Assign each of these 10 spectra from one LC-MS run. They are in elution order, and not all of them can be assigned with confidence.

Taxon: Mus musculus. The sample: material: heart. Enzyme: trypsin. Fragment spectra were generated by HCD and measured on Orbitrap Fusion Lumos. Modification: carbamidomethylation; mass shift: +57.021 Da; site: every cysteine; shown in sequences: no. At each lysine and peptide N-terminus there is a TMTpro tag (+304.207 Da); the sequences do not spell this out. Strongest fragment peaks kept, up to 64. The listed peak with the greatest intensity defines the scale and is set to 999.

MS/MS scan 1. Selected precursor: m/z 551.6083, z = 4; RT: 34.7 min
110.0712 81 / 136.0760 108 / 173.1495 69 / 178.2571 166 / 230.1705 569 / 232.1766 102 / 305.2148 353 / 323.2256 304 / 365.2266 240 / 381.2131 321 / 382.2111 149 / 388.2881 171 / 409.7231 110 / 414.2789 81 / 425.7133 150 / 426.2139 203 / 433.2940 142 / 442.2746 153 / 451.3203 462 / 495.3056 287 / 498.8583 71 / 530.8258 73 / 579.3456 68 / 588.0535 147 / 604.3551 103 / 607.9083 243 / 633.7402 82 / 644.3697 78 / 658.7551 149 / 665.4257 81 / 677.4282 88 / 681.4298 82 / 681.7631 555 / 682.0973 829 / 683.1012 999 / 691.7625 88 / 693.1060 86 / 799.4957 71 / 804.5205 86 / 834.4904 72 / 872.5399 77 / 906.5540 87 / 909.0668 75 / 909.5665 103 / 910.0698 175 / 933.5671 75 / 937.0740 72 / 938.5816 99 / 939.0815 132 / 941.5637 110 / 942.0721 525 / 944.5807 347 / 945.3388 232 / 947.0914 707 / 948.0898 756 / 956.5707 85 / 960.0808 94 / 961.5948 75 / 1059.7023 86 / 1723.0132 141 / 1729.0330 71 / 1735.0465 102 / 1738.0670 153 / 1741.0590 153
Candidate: HKDAFLKK
Assignment confidence: probable, 90%
Stretches of unproven order: L6-K7
Fragment ions:
y1+	451.3203
y3++	498.8583
y5++	607.9083
y6++	665.4257
y7+++	588.0535
b1+	442.2746
b3++	495.3056
b4++	530.8258
b5++	604.3551
a1+	414.2789
immonium H	110.0712
cleaved tag	305.2148

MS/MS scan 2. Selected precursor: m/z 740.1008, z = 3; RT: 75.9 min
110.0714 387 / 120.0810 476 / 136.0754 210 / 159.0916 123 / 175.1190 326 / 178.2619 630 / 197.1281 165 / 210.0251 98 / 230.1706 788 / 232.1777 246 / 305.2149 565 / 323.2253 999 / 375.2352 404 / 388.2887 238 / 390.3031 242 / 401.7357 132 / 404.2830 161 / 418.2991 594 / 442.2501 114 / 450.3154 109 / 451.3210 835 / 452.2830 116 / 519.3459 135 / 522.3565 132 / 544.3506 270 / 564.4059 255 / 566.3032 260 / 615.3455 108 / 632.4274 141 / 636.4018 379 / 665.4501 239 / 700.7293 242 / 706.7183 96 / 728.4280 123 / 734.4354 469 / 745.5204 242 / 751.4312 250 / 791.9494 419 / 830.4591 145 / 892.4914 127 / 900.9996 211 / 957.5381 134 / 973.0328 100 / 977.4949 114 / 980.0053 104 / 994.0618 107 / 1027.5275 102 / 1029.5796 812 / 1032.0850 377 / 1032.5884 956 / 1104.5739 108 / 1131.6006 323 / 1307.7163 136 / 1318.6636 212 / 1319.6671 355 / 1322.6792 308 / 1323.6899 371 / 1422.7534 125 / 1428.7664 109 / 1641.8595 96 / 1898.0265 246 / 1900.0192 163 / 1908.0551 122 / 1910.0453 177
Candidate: ITLLWRPPADDGGAK
Assignment confidence: confident, 99%
Stretches of unproven order: W5-R6, P7-D10
Fragment ions:
y1+	451.3210
y2+	522.3565
y4+	636.4018
y5+	751.4312
y9+	1131.6006
y9++	566.3032
y14++	900.9996
b1+	418.2991
b2+	519.3459
b3+	632.4274
b4+	745.5204
b6++	544.3506
b10++	734.4354
b11++	791.9494
y14-NH3++	892.4914
a1+	390.3031
immonium W	159.0916
cleaved tag	305.2149

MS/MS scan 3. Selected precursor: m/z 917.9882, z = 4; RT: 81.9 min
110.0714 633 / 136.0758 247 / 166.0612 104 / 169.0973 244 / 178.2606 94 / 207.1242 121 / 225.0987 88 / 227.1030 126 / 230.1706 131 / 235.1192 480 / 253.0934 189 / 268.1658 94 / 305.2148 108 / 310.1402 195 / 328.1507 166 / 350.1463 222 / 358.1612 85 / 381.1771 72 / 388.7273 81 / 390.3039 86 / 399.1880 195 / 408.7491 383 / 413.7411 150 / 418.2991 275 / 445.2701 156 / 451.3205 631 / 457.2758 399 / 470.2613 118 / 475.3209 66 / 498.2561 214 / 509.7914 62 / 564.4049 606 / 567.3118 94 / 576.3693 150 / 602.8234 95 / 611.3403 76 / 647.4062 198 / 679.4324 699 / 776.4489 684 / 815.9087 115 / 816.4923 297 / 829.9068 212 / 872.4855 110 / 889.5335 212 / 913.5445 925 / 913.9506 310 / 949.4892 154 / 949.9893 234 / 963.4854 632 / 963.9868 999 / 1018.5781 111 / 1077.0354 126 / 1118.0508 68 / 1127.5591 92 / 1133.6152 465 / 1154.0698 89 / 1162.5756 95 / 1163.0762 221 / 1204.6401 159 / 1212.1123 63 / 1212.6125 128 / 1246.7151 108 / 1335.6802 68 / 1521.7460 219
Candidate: LGTAEIEDAMADHPAVPETAVIGYPHDIK
Assignment confidence: confident, 99%
Stretches of unproven order: D8-A9, A11-D12, P14-A15, P17-A20, I22-Y24
Fragment ions:
y1+	451.3205
y2+	564.4049
y3+	679.4324
y4+	816.4923
y4++	408.7491
y5+	913.5445
y5++	457.2758
y8+	1246.7151
y13++	872.4855
b1+	418.2991
b2+	475.3209
b3+	576.3693
b4+	647.4062
b5+	776.4489
b6+	889.5335
b7+	1018.5781
b9+	1204.6401
b10+	1335.6802
b12+	1521.7460
b13++	829.9068
b15++	913.9506
b16++	963.4854
b20++	1162.5756
b21++	1212.1123
b19-H2O++	1118.0508
a1+	390.3039
int PA	169.0973
int HP-CO	207.1242
int DH-CO	225.0987
int PE	227.1030
int HP	235.1192
int DH	253.0934
int PAV	268.1658
int PET-H2O	310.1402
int PET	328.1507
int DHP	350.1463
int IED	358.1612
int PETA	399.1880
int PETAV	498.2561
int PETAVI	611.3403
immonium H	110.0714
immonium Y	136.0758
cleaved tag	305.2148
b16++ 13C	963.9868
b20++ 13C	1163.0762
b21++ 13C	1212.6125

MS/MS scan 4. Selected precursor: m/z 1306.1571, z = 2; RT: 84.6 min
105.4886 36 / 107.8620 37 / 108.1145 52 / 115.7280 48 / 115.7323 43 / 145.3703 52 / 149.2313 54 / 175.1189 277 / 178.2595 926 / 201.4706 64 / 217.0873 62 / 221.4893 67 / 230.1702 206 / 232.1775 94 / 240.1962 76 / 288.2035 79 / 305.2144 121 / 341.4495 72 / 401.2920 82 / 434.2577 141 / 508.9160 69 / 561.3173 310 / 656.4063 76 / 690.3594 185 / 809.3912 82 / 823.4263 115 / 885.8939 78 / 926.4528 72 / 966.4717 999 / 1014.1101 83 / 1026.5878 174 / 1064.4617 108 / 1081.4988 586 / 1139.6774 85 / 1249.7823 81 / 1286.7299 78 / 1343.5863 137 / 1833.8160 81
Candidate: ECKIEFDDFEECLLR
Assignment confidence: confident, 99%
Stretches of unproven order: C2-K3, F6-D7, F9-E10
Fragment ions:
y1+	175.1189
y2+	288.2035
y3+	401.2920
y4+	561.3173
y5+	690.3594
y7+	966.4717
y8+	1081.4988
y10+	1343.5863
b1+	434.2577
b3+	1026.5878
b4+	1139.6774
b8++	823.4263
y8-NH3+	1064.4617
cleaved tag	305.2144

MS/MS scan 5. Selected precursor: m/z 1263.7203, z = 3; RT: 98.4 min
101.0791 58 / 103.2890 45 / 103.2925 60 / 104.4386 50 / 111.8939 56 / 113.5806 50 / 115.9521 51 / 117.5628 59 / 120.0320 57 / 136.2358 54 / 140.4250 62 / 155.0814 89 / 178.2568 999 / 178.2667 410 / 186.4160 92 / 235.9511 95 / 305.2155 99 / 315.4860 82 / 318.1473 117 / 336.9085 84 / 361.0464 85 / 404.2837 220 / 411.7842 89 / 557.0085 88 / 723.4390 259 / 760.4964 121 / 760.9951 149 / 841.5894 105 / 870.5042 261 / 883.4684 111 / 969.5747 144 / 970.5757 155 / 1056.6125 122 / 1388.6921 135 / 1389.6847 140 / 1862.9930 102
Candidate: VVGYFVSGCDPTIM[Oxidation]GIGPVPAINGALKK
Assignment confidence: probable, 90%
Stretches of unproven order: V2-Y4, G8-D10, P11-V19, P20-K28
Fragment ions:
y9++	760.4964
b1+	404.2837
b4+	723.4390
b5+	870.5042
b6+	969.5747
b7+	1056.6125
b10+	1388.6921
int IM[Oxidation]G	318.1473
cleaved tag	305.2155
y9++ 13C	760.9951
b6+ 13C	970.5757
b10+ 13C	1389.6847

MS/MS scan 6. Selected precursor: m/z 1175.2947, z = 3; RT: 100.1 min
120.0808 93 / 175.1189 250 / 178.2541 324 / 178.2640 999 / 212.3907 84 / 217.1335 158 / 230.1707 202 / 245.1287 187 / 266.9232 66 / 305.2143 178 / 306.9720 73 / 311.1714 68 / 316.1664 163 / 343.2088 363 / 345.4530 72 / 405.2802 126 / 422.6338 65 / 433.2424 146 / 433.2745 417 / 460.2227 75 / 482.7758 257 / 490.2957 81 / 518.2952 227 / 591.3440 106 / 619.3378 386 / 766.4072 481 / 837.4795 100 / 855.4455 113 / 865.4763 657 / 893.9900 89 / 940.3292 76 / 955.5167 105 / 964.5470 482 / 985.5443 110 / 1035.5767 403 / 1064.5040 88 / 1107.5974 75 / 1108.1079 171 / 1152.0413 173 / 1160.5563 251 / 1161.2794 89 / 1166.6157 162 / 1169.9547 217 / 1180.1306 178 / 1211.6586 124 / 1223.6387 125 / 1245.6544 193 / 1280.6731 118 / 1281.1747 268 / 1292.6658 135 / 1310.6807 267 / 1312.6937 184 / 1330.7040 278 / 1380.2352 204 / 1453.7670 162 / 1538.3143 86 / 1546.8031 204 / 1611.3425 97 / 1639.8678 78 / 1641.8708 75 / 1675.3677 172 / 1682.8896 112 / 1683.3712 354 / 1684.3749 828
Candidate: QGEFVVAMGSPFALQNTITSGIVSSAQRPAR
Assignment confidence: probable, 90%
Stretches of unproven order: P11-F12, A13-R28
Fragment ions:
y1+	175.1189
y3+	343.2088
y19++	985.5443
y21++	1107.5974
y25++	1280.6731
b1+	433.2745
b2+	490.2957
b3+	619.3378
b4+	766.4072
b5+	865.4763
b6+	964.5470
b7+	1035.5767
b8+	1166.6157
b9+	1223.6387
b10+	1310.6807
b29++	1639.8678
b30++	1675.3677
y8-NH3+	855.4455
y12-NH3+	1211.6586
y13-NH3+	1312.6937
b10-H2O+	1292.6658
a1+	405.2802
a3+	591.3440
a5+	837.4795
int PF-CO	217.1335
int PF	245.1287
int PFA	316.1664
immonium F	120.0808
cleaved tag	305.2143
y21++ 13C	1108.1079
y25++ 13C	1281.1747

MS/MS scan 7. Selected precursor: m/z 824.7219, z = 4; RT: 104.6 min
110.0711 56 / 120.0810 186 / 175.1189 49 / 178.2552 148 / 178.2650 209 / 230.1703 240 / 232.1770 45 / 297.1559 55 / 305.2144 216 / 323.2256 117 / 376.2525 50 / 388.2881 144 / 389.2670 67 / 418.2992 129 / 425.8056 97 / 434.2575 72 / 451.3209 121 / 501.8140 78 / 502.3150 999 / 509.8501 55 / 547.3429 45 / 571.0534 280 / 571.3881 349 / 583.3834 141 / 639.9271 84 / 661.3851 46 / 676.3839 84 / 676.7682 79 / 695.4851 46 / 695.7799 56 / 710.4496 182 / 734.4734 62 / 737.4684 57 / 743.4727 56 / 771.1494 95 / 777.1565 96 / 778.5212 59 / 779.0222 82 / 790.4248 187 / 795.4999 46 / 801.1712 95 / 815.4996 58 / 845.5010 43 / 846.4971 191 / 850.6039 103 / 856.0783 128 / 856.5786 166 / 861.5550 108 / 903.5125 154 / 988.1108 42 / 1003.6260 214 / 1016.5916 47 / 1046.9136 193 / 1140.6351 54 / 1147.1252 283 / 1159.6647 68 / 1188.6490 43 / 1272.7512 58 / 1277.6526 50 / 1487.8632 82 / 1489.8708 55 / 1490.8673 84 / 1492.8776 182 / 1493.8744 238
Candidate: ELENIIQETEKELDPEGLRK
Assignment confidence: probable, 90%
Stretches of unproven order: Q7-D14, P15-E16, G17-R19
Fragment ions:
y1+	451.3209
y4++	389.2670
y6+	1003.6260
y6++	502.3150
y14++	1140.6351
b1+	434.2575
b2+	547.3429
b3+	676.3839
b4+	790.4248
b5+	903.5125
b6+	1016.5916
b14++	1147.1252
cleaved tag	305.2144

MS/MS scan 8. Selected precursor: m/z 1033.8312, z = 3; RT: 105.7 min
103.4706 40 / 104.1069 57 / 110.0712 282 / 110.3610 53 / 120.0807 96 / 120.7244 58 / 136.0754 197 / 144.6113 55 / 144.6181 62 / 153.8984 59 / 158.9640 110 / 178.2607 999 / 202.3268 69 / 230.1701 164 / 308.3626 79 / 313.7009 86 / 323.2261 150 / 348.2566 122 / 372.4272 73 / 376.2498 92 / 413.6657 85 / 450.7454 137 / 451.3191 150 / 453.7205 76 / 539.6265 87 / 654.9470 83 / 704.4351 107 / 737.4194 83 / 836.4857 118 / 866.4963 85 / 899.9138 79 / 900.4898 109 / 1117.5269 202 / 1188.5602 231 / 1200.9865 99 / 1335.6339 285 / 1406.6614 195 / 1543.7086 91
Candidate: AIM[Oxidation]TYVSCFYHAFAGAEQAETAANR
Assignment confidence: probable, 90%
Stretches of unproven order: I2-T4, V6-Y10, G15-R25
Fragment ions:
y11+	1117.5269
y12+	1188.5602
y13+	1335.6339
y14+	1406.6614
y15+	1543.7086
b1+	376.2498
b4+	737.4194
b5+	900.4898
b5-CH4SO+	836.4857
a1+	348.2566
immonium H	110.0712
immonium F	120.0807
immonium Y	136.0754

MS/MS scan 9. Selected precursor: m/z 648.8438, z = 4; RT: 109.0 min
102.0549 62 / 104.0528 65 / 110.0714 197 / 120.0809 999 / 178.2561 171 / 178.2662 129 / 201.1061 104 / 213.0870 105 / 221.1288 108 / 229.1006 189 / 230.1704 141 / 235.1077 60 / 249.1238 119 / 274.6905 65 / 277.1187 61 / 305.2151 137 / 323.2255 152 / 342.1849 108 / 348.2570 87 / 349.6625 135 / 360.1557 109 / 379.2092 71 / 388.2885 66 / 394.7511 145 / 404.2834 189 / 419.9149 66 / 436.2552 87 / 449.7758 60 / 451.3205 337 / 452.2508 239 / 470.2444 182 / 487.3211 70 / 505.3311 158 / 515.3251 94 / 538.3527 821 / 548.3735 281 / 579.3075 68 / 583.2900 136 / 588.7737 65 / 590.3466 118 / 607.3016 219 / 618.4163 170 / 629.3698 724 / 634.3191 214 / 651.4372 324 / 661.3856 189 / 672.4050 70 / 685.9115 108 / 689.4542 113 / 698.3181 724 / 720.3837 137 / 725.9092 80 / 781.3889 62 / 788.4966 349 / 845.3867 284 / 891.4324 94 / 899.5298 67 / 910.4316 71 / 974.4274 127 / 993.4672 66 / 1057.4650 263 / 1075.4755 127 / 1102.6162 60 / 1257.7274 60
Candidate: MM[Oxidation]DFETFLPMLQHISK
Assignment confidence: possible, 50%
Also possible: M[Oxidation]MDFETFLPMLQHISK [possible, 50%]
Fragment ions, taking the likeliest candidate:
y1+	451.3205
y2+	538.3527
y3+	651.4372
y4+	788.4966
y4++	394.7511
y6++	515.3251
y8+	1257.7274
y8++	629.3698
y8+++	419.9149
y9++	685.9115
b1+	436.2552
b2+	583.2900
b3+	698.3181
b4+	845.3867
b5+	974.4274
b6+	1075.4755
y5-NH3+	899.5298
y5-H2O++	449.7758
b3-CH4SO+	634.3191
b4-CH4SO+	781.3889
b5-CH4SO+	910.4316
b6-H2O+	1057.4650
int PM-CO	201.1061
int TF-CO	221.1288
int PM	229.1006
int TF	249.1238
int FE	277.1187
int LPM	342.1849
int LQH	379.2092
int PMLQ	470.2444
int PMLQH	607.3016
int PMLQHI	720.3837
immonium E	102.0549
immonium M	104.0528
immonium H	110.0714
immonium F	120.0809
cleaved tag	305.2151

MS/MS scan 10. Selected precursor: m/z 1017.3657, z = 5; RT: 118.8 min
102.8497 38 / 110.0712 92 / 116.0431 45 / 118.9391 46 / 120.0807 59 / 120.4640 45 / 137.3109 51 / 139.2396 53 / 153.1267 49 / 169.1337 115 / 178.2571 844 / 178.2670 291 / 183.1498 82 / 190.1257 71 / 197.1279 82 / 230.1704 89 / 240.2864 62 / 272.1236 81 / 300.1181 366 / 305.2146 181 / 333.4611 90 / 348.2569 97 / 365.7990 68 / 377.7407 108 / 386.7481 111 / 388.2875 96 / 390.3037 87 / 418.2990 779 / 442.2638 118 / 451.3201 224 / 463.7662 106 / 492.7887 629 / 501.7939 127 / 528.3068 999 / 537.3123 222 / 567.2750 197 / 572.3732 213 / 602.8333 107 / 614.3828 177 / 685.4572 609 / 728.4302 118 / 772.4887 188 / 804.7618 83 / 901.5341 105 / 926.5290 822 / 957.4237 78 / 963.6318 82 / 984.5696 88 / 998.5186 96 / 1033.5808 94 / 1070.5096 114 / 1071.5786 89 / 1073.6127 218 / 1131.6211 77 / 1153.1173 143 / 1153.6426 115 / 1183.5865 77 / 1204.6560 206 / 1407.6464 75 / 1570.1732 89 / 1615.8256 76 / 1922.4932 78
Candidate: LPGISETAMIFAGVDVTKEPIPVLPTVHYNMGGIPTNYK
Assignment confidence: probable, 90%
Stretches of unproven order: P2-G3, T7-A8, I10-I21, P22-L24, P25-I34, P35-T36
Fragment ions:
y1+	451.3201
y2+	614.3828
y3+	728.4302
y5+	926.5290
y5++	463.7662
y15++	998.5186
y18++	1153.1173
b1+	418.2990
b3+	572.3732
b4+	685.4572
b5+	772.4887
b6+	901.5341
b8+	1073.6127
b9+	1204.6560
b7-H2O+	984.5696
a1+	390.3037
int PV-CO	169.1337
int PV	197.1279
int GVD	272.1236
immonium H	110.0712
immonium F	120.0807
cleaved tag	305.2146